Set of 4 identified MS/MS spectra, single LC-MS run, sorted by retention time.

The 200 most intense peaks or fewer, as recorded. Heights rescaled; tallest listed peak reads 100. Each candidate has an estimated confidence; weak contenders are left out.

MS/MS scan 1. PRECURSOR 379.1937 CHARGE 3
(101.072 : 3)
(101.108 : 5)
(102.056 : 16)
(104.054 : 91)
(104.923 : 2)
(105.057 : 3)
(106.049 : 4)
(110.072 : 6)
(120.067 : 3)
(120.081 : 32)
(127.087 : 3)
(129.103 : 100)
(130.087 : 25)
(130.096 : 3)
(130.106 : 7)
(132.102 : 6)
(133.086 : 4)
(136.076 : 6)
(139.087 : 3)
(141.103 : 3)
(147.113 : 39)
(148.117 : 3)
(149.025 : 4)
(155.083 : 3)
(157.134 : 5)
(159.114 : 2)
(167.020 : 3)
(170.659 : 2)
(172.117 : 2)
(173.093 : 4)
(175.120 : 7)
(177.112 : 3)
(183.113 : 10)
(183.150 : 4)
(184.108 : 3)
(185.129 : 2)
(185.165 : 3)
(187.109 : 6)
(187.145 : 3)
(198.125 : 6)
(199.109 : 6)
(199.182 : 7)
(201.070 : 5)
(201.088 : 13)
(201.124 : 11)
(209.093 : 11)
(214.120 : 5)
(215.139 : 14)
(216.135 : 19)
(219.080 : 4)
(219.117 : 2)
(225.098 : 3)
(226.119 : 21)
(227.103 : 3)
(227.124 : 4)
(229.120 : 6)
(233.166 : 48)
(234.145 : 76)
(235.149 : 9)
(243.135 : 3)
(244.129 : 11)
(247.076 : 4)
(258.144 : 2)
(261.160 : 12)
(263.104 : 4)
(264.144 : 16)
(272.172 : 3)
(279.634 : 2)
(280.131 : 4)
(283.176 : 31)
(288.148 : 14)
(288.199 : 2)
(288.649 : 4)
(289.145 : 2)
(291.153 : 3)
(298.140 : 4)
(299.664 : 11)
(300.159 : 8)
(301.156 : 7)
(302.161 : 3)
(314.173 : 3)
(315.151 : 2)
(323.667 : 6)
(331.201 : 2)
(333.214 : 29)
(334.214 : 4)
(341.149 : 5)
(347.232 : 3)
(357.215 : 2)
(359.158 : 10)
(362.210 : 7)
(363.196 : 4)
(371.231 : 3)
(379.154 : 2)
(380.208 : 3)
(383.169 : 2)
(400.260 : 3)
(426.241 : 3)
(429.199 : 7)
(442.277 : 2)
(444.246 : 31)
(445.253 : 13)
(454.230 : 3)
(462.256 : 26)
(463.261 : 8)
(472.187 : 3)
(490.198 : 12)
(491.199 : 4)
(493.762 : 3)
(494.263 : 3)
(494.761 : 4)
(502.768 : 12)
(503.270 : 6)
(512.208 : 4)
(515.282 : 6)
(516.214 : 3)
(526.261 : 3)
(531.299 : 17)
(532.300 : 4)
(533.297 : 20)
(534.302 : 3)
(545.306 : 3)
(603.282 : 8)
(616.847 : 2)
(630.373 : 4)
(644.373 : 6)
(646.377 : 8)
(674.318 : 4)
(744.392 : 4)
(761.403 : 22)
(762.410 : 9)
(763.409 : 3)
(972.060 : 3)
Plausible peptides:
  MDKDLAEVSK | 0.99
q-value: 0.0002
Ions assigned:
- 147.113: y1
- 234.145: y2
- 333.214: y3
- 462.256: y4
- 533.297: y5
- 646.377: y6
- 761.403: y7
- 502.768: y9++
- 247.076: b2
- 490.198: b4
- 603.282: b5
- 674.318: b6
- 129.103: y1-H2O
- 130.087: y1-NH3
- 216.135: y2-H2O
- 444.246: y4-H2O
- 515.282: y5-H2O
- 258.144: y5-H2O++
- 493.762: y9-H2O++
- 472.187: b4-H2O
- 219.080: a2
- 157.134: internal LA-CO
- 159.114: internal VS-CO
- 173.093: internal AE-CO
- 185.129: internal LA
- 187.109: internal VS
- 201.088: internal AE
- 201.124: internal DL-CO
- 229.120: internal DL
- 244.129: internal DK
- 300.159: internal DLA
- 314.173: internal LAE
- 357.215: internal KDL
- 359.158: internal DKD
- 429.199: internal DLAE
- 101.108: K immonium
- 102.056: E immonium
- 104.054: M immonium
- 105.057: M immonium isotope
- 130.106: y1-H2O isotope
- 148.117: y1 isotope
- 235.149: y2 isotope
- 445.253: y4-H2O isotope
- 463.261: y4 isotope
- 491.199: b4 isotope
- 494.263: y9-H2O++ isotope
- 503.270: y9++ isotope
- 534.302: y5 isotope
- 762.410: y7 isotope
- 763.409: y7 2nd isotope

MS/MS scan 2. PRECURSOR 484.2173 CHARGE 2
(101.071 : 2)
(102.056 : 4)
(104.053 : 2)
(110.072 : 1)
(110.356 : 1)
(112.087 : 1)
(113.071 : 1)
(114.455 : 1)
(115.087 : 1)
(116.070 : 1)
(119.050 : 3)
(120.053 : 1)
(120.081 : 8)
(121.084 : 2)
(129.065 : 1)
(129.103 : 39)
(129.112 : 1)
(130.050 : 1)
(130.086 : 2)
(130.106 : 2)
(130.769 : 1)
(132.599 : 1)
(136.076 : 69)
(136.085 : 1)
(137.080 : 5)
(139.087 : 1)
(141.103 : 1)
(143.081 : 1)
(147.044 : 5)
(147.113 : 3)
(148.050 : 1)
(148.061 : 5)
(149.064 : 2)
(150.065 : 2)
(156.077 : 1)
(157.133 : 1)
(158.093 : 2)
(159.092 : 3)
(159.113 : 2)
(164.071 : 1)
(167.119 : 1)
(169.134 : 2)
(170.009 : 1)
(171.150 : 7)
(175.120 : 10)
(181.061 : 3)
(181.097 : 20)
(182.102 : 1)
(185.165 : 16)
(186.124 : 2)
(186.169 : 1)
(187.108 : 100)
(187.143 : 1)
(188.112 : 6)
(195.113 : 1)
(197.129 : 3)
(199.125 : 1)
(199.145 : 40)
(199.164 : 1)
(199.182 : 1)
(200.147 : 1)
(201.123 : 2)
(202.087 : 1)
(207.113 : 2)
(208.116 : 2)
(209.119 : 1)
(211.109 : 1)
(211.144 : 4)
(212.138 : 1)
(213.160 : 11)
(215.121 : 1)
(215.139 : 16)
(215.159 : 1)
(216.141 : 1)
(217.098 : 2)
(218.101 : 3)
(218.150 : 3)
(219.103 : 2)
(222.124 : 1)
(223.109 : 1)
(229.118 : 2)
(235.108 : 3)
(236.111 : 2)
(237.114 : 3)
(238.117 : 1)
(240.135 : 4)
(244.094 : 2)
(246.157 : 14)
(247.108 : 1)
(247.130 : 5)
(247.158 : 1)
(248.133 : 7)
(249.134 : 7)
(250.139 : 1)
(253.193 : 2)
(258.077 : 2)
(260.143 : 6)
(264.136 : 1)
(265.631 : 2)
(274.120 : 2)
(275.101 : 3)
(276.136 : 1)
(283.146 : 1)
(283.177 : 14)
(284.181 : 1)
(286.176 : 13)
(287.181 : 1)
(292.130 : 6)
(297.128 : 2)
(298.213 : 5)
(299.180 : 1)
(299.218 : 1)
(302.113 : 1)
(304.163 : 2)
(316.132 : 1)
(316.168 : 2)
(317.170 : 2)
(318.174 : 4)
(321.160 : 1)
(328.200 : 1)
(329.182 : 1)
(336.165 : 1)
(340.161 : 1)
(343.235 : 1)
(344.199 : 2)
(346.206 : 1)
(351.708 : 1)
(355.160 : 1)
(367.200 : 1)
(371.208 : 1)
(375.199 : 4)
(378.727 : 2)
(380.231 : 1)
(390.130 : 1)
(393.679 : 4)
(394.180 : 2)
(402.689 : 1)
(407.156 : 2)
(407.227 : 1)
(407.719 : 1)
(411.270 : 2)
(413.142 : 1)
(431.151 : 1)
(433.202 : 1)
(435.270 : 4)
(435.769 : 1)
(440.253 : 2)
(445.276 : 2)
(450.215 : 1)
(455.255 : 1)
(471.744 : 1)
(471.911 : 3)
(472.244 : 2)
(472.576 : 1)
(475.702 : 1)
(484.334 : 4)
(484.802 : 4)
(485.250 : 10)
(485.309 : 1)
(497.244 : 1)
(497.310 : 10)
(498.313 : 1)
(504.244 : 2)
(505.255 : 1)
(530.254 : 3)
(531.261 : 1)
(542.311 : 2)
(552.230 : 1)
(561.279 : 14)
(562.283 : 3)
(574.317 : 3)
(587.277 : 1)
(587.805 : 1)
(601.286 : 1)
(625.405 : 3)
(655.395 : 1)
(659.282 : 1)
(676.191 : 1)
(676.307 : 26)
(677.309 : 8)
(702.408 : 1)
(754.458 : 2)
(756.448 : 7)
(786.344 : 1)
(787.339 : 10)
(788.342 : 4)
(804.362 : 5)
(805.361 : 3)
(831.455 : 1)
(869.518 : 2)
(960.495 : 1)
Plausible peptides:
  YQDWEAR | 0.99
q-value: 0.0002
Ions assigned:
- 175.120: y1
- 246.157: y2
- 375.199: y3
- 561.279: y4
- 676.307: y5
- 804.362: y6
- 402.689: y6++
- 292.130: b2
- 407.156: b3
- 158.093: y1-NH3
- 659.282: y5-NH3
- 787.339: y6-NH3
- 393.679: y6-H2O++
- 274.120: b2-H2O
- 275.101: b2-NH3
- 390.130: b3-NH3
- 264.136: a2
- 475.702: precursor-NH3++
- 101.071: Q immonium
- 102.056: E immonium
- 112.087: R-NH3 immonium
- 136.076: Y immonium
- 159.092: W immonium
- 137.080: Y immonium isotope
- 247.158: y2 isotope
- 394.180: y6-H2O++ isotope
- 562.283: y4 isotope
- 677.309: y5 isotope
- 788.342: y6-NH3 isotope
- 805.361: y6 isotope

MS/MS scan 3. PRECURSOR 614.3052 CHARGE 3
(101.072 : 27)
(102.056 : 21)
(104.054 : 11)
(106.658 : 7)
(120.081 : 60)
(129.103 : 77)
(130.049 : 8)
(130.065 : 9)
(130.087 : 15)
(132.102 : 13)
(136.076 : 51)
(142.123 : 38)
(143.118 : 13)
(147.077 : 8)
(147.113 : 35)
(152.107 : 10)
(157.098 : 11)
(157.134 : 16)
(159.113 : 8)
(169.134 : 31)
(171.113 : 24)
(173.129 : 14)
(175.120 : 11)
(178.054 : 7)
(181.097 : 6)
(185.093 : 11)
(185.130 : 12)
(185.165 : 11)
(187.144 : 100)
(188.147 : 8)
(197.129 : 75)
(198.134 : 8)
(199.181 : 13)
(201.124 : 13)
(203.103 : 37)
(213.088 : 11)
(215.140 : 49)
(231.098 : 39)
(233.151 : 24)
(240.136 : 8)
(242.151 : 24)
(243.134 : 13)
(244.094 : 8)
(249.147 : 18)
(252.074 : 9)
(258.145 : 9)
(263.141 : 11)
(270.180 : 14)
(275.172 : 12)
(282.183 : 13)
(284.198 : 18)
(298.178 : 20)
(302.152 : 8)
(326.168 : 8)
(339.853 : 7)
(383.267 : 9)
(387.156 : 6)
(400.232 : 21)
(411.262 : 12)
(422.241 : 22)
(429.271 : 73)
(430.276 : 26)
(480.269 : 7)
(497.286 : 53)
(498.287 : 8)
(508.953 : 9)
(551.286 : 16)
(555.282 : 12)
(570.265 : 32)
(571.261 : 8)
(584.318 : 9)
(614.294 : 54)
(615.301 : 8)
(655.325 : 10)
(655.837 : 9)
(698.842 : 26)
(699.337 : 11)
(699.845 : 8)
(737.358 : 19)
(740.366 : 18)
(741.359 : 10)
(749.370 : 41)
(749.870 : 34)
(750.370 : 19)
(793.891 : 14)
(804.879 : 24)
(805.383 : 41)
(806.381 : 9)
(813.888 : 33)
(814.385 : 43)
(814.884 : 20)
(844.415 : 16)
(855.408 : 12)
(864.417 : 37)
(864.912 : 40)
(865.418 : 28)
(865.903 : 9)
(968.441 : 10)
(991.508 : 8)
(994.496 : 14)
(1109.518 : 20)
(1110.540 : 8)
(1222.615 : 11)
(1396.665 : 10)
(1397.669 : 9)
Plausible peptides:
  ITETSSLDEKWEFQK | 0.99
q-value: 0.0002
Ions assigned:
- 147.113: y1
- 275.172: y2
- 422.241: y3
- 551.286: y4
- 737.358: y5
- 994.496: y7
- 1109.518: y8
- 1222.615: y9
- 655.325: y10++
- 1396.665: y11
- 698.842: y11++
- 749.370: y12++
- 813.888: y13++
- 864.417: y14++
- 215.140: b2
- 129.103: y1-H2O
- 130.087: y1-NH3
- 258.145: y2-NH3
- 740.366: y12-H2O++
- 804.879: y13-H2O++
- 805.383: y13-NH3++
- 855.408: y14-H2O++
- 197.129: b2-H2O
- 326.168: b3-H2O
- 187.144: a2
- 101.072: Q immonium
- 102.056: E immonium
- 120.081: F immonium
- 188.147: a2 isotope
- 198.134: b2-H2O isotope
- 699.337: y11++ isotope
- 699.845: y11++ 2nd isotope
- 749.870: y12++ isotope
- 750.370: y12++ 2nd isotope
- 814.385: y13++ isotope
- 814.884: y13++ 2nd isotope
- 864.912: y14++ isotope
- 865.418: y14++ 2nd isotope
- 1397.669: y11 isotope

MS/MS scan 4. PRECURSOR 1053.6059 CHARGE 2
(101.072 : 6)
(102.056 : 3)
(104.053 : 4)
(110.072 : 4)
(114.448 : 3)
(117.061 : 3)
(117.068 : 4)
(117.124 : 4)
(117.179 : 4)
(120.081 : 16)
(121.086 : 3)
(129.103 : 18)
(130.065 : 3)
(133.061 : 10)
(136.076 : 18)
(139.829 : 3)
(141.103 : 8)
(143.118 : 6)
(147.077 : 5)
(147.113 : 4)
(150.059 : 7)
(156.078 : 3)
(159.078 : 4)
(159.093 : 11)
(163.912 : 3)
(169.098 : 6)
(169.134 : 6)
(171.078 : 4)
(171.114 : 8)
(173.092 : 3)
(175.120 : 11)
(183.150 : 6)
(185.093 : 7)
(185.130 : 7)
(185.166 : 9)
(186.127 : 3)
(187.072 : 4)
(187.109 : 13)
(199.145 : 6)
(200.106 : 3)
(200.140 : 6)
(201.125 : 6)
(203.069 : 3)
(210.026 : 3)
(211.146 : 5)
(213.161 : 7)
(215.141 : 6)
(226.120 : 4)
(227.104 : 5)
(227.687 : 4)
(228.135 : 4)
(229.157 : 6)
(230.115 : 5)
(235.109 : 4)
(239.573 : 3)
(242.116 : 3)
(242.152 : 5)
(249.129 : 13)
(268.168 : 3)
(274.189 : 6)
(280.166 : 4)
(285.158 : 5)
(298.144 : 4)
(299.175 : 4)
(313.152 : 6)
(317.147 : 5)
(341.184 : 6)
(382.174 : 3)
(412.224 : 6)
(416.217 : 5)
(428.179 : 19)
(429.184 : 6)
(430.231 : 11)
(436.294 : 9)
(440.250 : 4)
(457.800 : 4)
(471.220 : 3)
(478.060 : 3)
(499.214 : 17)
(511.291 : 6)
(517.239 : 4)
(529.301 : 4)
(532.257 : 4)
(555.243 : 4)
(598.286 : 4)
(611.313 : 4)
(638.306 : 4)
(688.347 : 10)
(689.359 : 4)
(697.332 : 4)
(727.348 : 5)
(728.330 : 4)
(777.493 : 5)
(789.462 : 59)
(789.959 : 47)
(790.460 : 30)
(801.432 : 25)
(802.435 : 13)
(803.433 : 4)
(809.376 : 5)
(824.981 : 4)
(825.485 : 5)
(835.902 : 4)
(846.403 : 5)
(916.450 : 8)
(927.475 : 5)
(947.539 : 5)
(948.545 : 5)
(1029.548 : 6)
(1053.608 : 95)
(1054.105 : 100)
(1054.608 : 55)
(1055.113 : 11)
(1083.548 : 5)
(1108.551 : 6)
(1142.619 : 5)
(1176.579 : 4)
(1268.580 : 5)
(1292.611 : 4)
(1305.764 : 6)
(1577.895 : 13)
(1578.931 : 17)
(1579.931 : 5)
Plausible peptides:
  LVSSAAPPLKLIDLPGMEVR | 0.99
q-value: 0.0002
Ions assigned:
- 175.120: y1
- 274.189: y2
- 688.347: y6
- 801.432: y7
- 916.450: y8
- 1029.548: y9
- 1142.619: y10
- 1577.895: y14
- 789.462: y14++
- 824.981: y15++
- 947.539: y18++
- 213.161: b2
- 529.301: b6
- 1305.764: b13
- 517.239: y4-NH3
- 440.250: b5-H2O
- 511.291: b6-H2O
- 185.166: a2
- 1053.608: precursor++
- 230.115: internal SAA
- 268.168: internal LPG
- 317.147: internal SSAA
- 436.294: internal PPLK
- 102.056: E immonium
- 104.053: M immonium
- 789.959: y14++ isotope
- 790.460: y14++ 2nd isotope
- 802.435: y7 isotope
- 803.433: y7 2nd isotope
- 825.485: y15++ isotope
- 1054.105: precursor++ isotope
- 1054.608: precursor++ 2nd isotope
- 1055.113: precursor++ 3rd isotope

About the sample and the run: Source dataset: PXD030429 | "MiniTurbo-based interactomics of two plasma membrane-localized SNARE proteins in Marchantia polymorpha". Sample organism: Marchantia polymorpha. Digestion was done with trypsin. How were the spectra acquired? On Q Exactive, using HCD.